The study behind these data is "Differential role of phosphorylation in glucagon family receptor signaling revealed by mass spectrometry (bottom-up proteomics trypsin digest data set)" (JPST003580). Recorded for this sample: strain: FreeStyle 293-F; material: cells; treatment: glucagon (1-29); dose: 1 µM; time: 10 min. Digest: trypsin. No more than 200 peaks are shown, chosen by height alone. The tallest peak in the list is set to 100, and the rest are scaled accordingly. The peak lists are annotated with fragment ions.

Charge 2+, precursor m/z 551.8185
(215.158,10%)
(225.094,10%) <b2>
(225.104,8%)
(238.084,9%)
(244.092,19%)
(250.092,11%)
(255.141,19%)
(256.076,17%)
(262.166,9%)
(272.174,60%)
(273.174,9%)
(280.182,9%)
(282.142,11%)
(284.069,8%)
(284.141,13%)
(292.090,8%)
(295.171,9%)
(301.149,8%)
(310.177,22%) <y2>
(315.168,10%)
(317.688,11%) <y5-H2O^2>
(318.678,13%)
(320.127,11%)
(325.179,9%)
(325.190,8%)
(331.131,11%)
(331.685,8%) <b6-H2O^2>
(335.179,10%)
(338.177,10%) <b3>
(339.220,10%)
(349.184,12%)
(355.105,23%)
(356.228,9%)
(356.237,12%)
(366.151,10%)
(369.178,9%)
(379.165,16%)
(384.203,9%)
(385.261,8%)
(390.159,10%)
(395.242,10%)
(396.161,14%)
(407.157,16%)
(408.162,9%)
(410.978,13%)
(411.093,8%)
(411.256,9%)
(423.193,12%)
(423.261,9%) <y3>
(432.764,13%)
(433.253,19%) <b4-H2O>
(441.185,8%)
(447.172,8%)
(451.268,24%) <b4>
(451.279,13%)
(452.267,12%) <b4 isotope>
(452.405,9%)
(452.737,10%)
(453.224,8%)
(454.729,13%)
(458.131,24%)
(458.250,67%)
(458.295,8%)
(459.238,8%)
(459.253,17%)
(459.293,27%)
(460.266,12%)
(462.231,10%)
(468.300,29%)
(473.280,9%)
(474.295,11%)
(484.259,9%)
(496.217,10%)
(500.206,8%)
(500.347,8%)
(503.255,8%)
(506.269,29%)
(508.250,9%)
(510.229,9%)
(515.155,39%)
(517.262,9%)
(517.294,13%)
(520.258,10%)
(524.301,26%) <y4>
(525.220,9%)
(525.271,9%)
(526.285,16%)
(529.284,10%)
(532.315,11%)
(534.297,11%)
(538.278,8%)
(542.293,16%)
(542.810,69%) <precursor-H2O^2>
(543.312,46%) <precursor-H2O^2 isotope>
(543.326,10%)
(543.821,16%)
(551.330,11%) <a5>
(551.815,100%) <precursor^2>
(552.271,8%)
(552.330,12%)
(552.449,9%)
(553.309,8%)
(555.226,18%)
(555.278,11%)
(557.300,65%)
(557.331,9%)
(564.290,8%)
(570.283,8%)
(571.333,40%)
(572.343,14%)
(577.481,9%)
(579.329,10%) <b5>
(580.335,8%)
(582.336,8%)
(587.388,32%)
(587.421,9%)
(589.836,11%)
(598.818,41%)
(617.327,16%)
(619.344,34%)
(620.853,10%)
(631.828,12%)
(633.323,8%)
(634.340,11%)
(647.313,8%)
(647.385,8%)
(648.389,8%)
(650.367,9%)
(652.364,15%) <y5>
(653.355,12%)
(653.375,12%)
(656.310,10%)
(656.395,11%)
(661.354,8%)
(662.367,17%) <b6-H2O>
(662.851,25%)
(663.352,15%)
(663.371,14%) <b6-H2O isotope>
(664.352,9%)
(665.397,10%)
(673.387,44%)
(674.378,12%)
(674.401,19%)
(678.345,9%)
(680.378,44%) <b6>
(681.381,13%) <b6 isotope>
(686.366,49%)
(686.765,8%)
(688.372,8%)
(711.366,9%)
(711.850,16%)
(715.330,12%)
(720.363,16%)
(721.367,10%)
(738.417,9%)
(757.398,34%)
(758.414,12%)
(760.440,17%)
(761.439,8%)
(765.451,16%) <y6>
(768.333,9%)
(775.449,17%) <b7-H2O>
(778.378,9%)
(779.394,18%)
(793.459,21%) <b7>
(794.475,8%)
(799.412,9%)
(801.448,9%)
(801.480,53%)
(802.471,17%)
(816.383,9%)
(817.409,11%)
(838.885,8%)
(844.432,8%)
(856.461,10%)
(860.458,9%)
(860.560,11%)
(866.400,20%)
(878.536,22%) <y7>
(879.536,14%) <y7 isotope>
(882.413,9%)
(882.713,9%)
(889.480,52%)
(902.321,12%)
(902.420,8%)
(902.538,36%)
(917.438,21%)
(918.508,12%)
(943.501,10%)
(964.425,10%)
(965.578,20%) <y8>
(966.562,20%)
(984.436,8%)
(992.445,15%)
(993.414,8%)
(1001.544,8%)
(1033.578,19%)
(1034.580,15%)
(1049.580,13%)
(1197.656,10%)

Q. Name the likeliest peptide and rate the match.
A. HSLLQTLYK (near certain)
Another precursor seems to contribute: DVDGAYMTKVDLQAK [z=3] - 459.29 = y4, 673.39 = y6, 801.48 = y7, 902.54 = y8, 1033.58 = y9